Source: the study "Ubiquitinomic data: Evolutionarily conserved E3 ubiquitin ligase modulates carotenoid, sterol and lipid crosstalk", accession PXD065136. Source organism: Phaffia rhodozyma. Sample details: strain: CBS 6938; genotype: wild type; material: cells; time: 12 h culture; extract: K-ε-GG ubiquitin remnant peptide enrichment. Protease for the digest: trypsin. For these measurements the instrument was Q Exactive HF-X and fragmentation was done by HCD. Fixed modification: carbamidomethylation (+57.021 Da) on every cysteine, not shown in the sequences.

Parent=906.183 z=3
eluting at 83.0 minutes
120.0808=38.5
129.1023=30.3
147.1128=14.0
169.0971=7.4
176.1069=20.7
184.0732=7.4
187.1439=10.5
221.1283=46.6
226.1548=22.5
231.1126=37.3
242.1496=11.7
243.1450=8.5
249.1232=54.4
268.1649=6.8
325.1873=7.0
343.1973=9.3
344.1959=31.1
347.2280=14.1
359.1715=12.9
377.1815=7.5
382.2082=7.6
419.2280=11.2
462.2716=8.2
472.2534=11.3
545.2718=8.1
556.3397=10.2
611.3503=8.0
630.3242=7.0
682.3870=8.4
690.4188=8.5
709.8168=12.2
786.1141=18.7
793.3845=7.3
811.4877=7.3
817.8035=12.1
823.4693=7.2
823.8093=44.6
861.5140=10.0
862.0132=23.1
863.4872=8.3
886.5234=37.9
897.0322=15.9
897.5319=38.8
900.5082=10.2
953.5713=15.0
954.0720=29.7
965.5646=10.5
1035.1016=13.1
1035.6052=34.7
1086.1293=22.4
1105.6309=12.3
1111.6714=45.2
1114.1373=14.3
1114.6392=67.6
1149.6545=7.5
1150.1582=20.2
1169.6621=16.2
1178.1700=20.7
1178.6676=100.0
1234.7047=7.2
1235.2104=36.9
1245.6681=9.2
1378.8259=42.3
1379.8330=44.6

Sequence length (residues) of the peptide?
26 residues in total.

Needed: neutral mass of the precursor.
Mass (neutral) 2715.527 Da, computed as (m/z − 1.00728) × 3.

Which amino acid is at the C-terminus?
K (lysine).

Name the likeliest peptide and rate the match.
FTIGAGTYLATNKPAVPKPTVLETVK
Chance of being right: 99%

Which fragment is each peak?
- F immonium, 120.0808
- y1-H2O, 129.1023
- y1, 147.1128
- int(PA), 169.0971
- a2, 221.1283
- int(KP), 226.1548
- b2-H2O, 231.1126
- int(IGA), 242.1496
- int(NK), 243.1450
- b2, 249.1232
- int(PAV), 268.1649
- int(TIGA), 343.1973
- b3-H2O, 344.1959
- y3, 347.2280
- b4, 419.2280
- b5-H2O, 472.2534
- y10++, 556.3397
- b7-H2O, 630.3242
- b8-H2O, 793.3845
- y24+++, 823.4693
- y16++, 861.5140
- y8, 886.5234
- y17++, 897.0322
- precursor-NH3+++, 900.5082
- y18++, 953.5713
- y18++ 13C, 954.0720
- y19++, 1035.1016
- y21-NH3++, 1105.6309
- y10, 1111.6714
- y21++, 1114.1373
- y22++, 1149.6545
- y22++ 13C, 1150.1582
- y23-NH3++, 1169.6621
- y23++, 1178.1700
- y24++, 1234.7047
- y13, 1378.8259
- y13 13C, 1379.8330